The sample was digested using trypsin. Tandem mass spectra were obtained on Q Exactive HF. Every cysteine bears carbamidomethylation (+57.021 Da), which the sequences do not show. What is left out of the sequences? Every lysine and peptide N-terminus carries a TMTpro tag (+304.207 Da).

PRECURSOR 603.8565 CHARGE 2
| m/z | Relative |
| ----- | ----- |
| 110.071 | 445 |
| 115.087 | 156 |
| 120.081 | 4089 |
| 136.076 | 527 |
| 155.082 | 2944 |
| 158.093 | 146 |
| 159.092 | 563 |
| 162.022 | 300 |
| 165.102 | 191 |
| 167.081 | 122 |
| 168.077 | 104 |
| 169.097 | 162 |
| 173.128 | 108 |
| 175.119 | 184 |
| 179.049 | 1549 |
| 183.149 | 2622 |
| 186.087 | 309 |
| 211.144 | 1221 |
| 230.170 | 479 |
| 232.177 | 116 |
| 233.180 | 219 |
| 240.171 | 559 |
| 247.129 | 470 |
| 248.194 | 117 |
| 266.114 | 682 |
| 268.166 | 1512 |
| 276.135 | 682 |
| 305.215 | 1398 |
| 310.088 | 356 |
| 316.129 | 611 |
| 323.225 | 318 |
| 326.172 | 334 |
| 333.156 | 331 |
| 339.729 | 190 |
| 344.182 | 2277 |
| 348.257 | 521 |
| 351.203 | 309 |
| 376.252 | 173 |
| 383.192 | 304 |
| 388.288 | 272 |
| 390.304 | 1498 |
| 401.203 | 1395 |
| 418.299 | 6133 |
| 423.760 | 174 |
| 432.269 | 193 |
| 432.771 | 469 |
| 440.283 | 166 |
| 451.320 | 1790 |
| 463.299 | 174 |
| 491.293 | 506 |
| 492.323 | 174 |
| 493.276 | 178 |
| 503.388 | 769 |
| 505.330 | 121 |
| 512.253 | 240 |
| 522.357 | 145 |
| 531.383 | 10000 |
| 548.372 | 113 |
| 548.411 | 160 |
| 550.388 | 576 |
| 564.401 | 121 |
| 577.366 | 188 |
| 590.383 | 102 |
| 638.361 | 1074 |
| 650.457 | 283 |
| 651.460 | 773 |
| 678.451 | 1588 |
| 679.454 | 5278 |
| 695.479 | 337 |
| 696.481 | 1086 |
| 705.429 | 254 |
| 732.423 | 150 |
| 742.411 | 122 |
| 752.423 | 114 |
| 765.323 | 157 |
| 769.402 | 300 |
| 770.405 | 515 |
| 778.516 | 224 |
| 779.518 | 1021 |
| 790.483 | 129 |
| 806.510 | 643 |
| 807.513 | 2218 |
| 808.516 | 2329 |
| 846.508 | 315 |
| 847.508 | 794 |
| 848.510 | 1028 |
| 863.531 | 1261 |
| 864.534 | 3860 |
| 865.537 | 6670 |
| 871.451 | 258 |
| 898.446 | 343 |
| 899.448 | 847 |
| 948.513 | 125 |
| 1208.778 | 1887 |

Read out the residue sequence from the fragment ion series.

In neutral form, the 2+ precursor at m/z 603.8565 has a mass of 1205.698 Da.

For the y series, read from the C-terminus and start from water plus a proton (19.018):
y2 247.129: +228.111 = a gap that fits D + L/I, or E + V, or M + P (order open)
y3 344.182: +97.053 = P
y4 401.203: +57.021 = G
Intact peptide (MH+) less the final y ion: 805.50 = a gap of unknown composition

b ladder (N-terminus first), start = proton (1.007):
b1 418.299: +417.292 = L/I with the terminal +304.21
b2 531.383: +113.084 = L/I
b3 678.451: +147.068 = F
b4 806.510: +128.059 = Q
b5 863.531: +57.021 = G
Gap between the last b ion and the whole peptide (MH+, less water): 325.16 = a gap of unknown composition

Together the steps give LLFQGP{228.111}, with each open stretch written as its mass. Each L may be isoleucine.

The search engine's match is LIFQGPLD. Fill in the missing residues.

228.111 = LD (calculated 228.111)
The whole peptide comes to 1205.698 Da, against 1205.698 measured.

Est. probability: 0.99
Fragment annotation: 247.129 y2 +LD; 344.182 y3 +P; 401.203 y4 +G; 418.299 b1 +L; 531.383 b2 +I; 678.451 b3 +F; 806.510 b4 +Q; 863.531 b5 +G; 326.172 y3-H2O; 383.192 y4-H2O; 846.508 b5-NH3; 390.304 a1; 503.388 a2; 650.457 a3; 778.516 a4; 268.166 int GPL; 333.156 int FQG; 120.081 immonium F; 305.215 whole tag